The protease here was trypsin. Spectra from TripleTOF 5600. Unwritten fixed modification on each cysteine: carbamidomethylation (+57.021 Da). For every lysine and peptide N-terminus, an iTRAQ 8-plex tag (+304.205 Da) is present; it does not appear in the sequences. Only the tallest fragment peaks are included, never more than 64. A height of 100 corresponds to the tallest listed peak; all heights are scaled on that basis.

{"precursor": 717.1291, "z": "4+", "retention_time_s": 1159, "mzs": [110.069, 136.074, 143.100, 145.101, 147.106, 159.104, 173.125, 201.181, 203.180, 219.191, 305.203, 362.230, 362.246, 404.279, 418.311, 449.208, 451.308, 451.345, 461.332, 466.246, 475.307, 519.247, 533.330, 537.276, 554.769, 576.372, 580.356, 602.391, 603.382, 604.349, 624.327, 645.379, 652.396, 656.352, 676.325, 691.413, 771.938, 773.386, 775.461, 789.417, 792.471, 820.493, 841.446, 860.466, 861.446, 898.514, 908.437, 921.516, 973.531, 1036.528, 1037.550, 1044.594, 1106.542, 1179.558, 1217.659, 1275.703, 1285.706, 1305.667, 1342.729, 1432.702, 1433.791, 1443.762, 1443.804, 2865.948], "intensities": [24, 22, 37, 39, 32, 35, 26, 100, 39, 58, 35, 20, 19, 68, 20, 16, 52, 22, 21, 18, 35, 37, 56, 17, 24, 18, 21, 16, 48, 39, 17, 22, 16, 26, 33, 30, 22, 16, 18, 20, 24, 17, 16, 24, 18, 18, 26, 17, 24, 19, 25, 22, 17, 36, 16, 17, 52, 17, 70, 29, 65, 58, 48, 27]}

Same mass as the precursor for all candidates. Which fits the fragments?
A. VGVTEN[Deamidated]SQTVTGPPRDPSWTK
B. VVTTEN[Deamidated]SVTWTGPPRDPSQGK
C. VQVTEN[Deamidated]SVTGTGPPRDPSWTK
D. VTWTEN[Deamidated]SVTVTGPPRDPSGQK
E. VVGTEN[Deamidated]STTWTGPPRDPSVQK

Option D: VTWTEN[Deamidated]SVTVTGPPRDPSGQK. b and y ions that find a matching peak: 2 for A, 6 for B, 2 for C, 11 for D and 1 for E.

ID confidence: confident
What each peak is:
404.28	b1
466.25	internal PPRD
691.41	b3
771.94	y12^2
792.47	b4
820.49	y5
921.52	b5
1036.53	b6
1037.55	y17^2
1106.54	b7-NH3
1285.71	y9
1305.67	b9-H2O
1342.73	y10
1443.80	y11